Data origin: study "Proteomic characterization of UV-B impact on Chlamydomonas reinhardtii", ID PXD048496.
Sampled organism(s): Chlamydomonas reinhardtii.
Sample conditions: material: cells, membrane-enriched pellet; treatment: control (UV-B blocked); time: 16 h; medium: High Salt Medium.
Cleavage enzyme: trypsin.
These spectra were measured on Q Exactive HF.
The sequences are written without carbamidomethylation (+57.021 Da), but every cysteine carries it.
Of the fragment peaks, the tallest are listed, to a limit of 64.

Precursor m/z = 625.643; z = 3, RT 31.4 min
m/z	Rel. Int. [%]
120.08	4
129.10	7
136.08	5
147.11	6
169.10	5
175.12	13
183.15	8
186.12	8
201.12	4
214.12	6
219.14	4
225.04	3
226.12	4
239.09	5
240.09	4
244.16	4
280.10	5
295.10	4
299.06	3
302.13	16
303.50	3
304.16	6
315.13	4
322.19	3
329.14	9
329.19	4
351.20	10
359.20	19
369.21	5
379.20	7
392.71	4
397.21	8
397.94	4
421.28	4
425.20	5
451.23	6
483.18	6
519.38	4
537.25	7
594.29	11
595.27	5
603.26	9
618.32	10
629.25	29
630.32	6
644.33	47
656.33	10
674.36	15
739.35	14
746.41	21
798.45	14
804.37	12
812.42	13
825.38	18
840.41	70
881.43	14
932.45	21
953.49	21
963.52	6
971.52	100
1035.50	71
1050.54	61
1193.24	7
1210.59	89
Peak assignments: 120.08 -> imm(F) | 129.10 -> y1-18 | 147.11 -> y1 | 315.13 -> internal GEQ | 329.14 -> internal EQA | 629.25 -> b7 | 739.35 -> y6 | 825.38 -> b9 | 840.41 -> y7 | 953.49 -> y8 | 1035.50 -> b11 | 1050.54 -> y9
Likeliest peptide: GADGEQAPVPITEQTFSK, probability 90%
Modifications: none
Formula: C81H127N21O30
Calculated mass: 1873.9058 Da
Explained intensity: 34%
Backbone bonds with an ion: 6 of 17
Source protein: Coatomer subunit zeta (CHLRE_08g371450v5, A8JET7)
Measured neutral mass: 1873.907 Da
Stretches of unproven order: G1-A7, P8-V9, E13-S17